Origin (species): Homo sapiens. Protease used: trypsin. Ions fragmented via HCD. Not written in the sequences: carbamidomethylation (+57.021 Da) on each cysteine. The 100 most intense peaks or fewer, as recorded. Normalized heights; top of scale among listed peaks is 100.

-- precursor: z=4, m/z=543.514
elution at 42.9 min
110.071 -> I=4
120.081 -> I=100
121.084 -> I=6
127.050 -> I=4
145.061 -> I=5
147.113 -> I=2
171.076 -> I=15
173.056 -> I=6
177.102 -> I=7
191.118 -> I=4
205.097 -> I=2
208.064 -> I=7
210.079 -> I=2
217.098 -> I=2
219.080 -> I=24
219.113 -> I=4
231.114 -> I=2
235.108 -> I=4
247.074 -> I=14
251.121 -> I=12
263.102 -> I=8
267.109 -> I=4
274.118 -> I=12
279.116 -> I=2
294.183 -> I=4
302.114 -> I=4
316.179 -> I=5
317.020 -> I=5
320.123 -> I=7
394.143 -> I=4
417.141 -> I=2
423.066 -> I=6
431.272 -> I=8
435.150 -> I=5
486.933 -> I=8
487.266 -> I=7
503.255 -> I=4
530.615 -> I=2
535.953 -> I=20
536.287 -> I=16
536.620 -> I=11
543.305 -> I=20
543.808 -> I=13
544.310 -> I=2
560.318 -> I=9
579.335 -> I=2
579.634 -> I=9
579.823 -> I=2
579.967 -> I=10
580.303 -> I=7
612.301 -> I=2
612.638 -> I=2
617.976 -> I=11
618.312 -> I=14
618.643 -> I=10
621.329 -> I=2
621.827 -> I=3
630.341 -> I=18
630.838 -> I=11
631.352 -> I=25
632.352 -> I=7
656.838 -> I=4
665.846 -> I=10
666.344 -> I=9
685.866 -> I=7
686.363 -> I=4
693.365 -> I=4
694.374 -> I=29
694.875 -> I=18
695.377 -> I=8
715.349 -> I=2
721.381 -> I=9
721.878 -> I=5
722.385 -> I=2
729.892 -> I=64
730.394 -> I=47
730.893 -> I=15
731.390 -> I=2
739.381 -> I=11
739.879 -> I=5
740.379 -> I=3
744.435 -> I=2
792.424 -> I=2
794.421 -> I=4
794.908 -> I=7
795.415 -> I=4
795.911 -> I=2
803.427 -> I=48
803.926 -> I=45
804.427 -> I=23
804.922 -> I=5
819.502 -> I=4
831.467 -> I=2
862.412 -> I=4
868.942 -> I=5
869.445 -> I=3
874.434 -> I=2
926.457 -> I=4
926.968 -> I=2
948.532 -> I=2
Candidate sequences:
1. DGFDMFAQTRGNSLAEQRK (confidence 99%)
Modified residues: none | Calculated monoisotopic mass: 2170.0225 Da | Explained intensity: 82% | Protein's organism: Homo sapiens
Marked peaks: 120.081 imm(F); 121.084 imm(F) 13C; 145.061 a2; 147.113 y1; 173.056 b2; 177.102 GF-CO internal; 191.118 FA-CO internal; 205.097 GF internal; 219.080 DM-CO internal; 219.113 FA internal; 235.108 FD-CO internal; 247.074 DM internal; 251.121 MF-CO internal; 263.102 FD internal; 279.116 MF internal; 302.114 b3-H2O; 316.179 y5++; 320.123 b3; 394.143 FDM internal; 417.141 b4-H2O; 431.272 y3; 435.150 b4; 486.933 y13+++; 487.266 y13+++ 13C; 535.953 y14+++; 536.287 y14+++ 13C; 536.620 y14+++ 13C2; 560.318 y4; 579.634 y15+++; 579.823 y10++; 579.967 y15+++ 13C; 580.303 y15+++ 13C2; 617.976 y16+++; 618.312 y16+++ 13C; 618.643 y16+++ 13C2; 621.827 y11-NH3++; 630.341 y11++; 630.838 y11++ 13C; 631.352 y5; 632.352 y5 13C; 685.866 y12-NH3++; 686.363 y12-NH3++ 13C; 694.374 y12++; 694.875 y12++ 13C; 695.377 y12++ 13C2; 721.381 y13-NH3++; 721.878 y13-NH3++ 13C; 722.385 y13-NH3++ 13C2; 729.892 y13++; 730.394 y13++ 13C; 730.893 y13++ 13C2; 731.390 y13++ 13C3; 744.435 y6; 794.421 y14-H2O++; 794.908 y14-NH3++; 795.415 y14-NH3++ 13C; 795.911 y14-NH3++ 13C2; 803.427 y14++; 803.926 y14++ 13C; 804.427 y14++ 13C2; 804.922 y14++ 13C3; 831.467 y7; 868.942 y15++; 869.445 y15++ 13C; 926.457 y16++